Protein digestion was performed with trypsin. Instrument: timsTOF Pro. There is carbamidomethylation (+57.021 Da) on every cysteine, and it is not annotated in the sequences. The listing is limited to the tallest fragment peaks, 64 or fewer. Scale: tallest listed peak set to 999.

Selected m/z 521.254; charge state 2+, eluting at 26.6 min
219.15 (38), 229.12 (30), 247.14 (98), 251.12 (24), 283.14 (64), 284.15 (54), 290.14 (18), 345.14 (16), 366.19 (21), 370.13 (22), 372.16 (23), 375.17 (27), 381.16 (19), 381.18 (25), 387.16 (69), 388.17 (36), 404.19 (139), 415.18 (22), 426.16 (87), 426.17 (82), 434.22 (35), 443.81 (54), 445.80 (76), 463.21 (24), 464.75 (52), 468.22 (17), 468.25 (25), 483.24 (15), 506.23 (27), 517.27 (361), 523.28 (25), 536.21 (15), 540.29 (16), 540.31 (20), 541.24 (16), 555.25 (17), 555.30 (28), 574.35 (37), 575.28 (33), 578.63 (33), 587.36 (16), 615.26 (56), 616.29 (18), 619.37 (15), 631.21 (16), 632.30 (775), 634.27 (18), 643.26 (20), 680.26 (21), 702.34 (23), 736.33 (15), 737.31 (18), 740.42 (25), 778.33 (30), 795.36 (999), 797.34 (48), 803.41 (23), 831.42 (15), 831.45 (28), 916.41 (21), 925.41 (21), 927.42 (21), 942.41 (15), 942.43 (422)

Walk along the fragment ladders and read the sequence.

For the precursor at m/z 521.254 in charge state 2+, the neutral mass is 1040.493 Da.

y ladder as read from the C-terminus, with water plus a proton (19.018) as the base:
y2 290.14: +271.12 = a gap that could be D + R
y3 404.19: +114.05 = N
y4 517.27: +113.08 = L/I
y5 632.30: +115.03 = D
y6 795.36: +163.06 = Y
y7 942.43: +147.07 = F
From the last y ion up to MH+: 99.07 = V

Reading, N- to C-terminus: VFYDLN(271.12 Da) (unresolved stretches are given as masses). Read L as L or I.

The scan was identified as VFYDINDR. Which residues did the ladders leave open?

DR accounts for the 271.12 gap (calc. 271.128).
Peptide mass: 1040.493 Da (calculated).

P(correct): 99%
Fragment ions:
795.36,y6
632.30,y5
942.43,y7
517.27,y4
404.19,y3
247.14,b2
387.16,y3-NH3
219.15,a2
229.12,int DI
778.33,y6-NH3
463.21,y7-NH3^2
925.41,y7-NH3
290.14,y2